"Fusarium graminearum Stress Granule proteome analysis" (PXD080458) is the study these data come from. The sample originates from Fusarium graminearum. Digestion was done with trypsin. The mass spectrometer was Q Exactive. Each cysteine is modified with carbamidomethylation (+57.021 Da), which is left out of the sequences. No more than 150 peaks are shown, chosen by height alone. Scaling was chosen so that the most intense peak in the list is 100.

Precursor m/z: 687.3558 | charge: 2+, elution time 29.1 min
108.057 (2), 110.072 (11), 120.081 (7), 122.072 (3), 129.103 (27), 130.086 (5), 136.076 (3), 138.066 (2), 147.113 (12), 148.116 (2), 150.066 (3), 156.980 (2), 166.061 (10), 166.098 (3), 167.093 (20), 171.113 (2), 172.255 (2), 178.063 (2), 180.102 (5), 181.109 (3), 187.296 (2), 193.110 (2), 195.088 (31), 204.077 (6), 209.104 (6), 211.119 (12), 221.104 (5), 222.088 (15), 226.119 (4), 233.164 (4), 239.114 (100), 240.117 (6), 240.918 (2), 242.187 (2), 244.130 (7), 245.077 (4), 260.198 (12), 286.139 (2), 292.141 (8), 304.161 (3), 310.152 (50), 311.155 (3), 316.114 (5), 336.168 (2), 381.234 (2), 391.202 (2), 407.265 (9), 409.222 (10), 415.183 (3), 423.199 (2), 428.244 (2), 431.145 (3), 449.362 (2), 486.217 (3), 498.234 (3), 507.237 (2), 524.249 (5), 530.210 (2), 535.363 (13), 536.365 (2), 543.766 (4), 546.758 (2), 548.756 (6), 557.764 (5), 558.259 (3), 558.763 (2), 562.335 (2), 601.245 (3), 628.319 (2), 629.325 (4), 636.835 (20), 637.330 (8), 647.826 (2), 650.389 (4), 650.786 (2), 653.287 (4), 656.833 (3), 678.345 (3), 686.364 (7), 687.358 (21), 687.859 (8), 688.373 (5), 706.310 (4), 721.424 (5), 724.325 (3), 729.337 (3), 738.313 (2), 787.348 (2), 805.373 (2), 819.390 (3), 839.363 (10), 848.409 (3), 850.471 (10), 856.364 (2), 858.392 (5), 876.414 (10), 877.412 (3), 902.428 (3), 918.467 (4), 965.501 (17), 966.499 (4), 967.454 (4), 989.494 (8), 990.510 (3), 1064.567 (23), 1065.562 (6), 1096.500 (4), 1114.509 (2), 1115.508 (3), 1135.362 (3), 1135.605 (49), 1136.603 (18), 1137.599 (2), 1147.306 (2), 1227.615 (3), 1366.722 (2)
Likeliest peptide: THAVDEADKFLK (prob. 99%)
Chemical formula: C61H96N16O20
Error: -1.2 ppm
Matched intensity: 70%
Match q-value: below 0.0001
Protein match: enoyl-[acyl-carrier-protein] reductase (FUG_LOCUS613, A0A2H3G8Q0)
Location: 155-166
Observed mass: 1372.697 Da
Matched peaks: 147.113 = y1, 260.198 = y2, 407.265 = y3, 535.363 = y4, 650.389 = y5, 721.424 = y6, 850.471 = y7, 965.501 = y8, 1064.567 = y9, 1135.605 = y10, 636.835 = y11(2+), 239.114 = b2, 310.152 = b3, 409.222 = b4, 524.249 = b5, 653.287 = b6, 724.325 = b7, 839.363 = b8, 967.454 = b9, 1114.509 = b10, 557.764 = b10(2+), 1227.615 = b11, 129.103 = y1-18, 130.086 = y1-17, 242.187 = y2-18, 628.319 = y11-17(2+), 221.104 = b2-18, 292.141 = b3-18, 706.310 = b7-18, 1096.500 = b10-18, 548.756 = b10-18(2+), 211.119 = a2, 678.345 = precursor-18(2+), 687.358 = precursor(2+), 171.113 = internal AV, 181.109 = internal HA-28, 209.104 = internal HA, 244.130 = internal DK, 245.077 = internal DE, 286.139 = internal AVD, 316.114 = internal DEA, 391.202 = internal DKF, 415.183 = internal AVDE, 423.199 = internal HAVD, 431.145 = internal DEAD, 110.072 = Imm-H, 120.081 = Imm-F, 148.116 = y1 13C, 240.117 = b2 13C, 311.155 = b3 13C, 536.365 = y4 13C, 687.859 = precursor(2+) 13C, 966.499 = y8 13C, 1065.562 = y9 13C, 1115.508 = b10 13C, 1136.603 = y10 13C, 1137.599 = y10 13C2